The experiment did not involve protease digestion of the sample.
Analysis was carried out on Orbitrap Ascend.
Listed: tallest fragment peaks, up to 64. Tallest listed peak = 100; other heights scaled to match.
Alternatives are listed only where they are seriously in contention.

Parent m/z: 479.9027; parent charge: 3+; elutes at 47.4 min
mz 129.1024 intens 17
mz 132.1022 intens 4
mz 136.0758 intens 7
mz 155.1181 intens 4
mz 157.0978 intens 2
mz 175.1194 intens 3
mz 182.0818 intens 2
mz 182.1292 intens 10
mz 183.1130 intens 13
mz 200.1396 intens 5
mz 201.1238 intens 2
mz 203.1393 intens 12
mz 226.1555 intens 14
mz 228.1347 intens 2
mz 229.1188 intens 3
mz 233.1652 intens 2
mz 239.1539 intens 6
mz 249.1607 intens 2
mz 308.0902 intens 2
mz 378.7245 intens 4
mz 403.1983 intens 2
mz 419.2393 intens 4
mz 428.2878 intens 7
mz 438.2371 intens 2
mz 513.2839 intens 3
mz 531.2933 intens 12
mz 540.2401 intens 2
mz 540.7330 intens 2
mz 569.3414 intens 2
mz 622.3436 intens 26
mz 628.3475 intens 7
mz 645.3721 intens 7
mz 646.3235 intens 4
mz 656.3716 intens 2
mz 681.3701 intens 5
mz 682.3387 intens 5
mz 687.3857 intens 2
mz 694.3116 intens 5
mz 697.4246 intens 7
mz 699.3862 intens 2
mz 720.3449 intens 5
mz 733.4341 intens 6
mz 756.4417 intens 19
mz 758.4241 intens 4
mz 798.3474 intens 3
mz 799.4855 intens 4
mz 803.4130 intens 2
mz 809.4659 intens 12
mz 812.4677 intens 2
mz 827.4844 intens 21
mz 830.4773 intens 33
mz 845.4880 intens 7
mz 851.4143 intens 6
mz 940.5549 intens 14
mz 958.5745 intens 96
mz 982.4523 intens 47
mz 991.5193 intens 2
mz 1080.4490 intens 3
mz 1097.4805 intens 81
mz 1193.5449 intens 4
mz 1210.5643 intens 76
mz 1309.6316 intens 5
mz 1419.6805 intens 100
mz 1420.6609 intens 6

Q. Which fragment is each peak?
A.
175.1194,y1
622.3436,y4
851.4143,y6
982.4523,y7
1097.4805,y8
1210.5643,y9
1309.6316,y10
228.1347,b2
720.3449,y5-NH3
1080.4490,y8-NH3
540.2401,y8-H2O++
540.7330,y8-NH3++
1193.5449,y9-NH3
438.2371,b4-H2O
798.3474,b7-H2O
200.1396,a2
136.0758,Imm-Y

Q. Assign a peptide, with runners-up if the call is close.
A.
* QVIDMNDYQRR: 0.99

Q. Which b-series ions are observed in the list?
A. b2.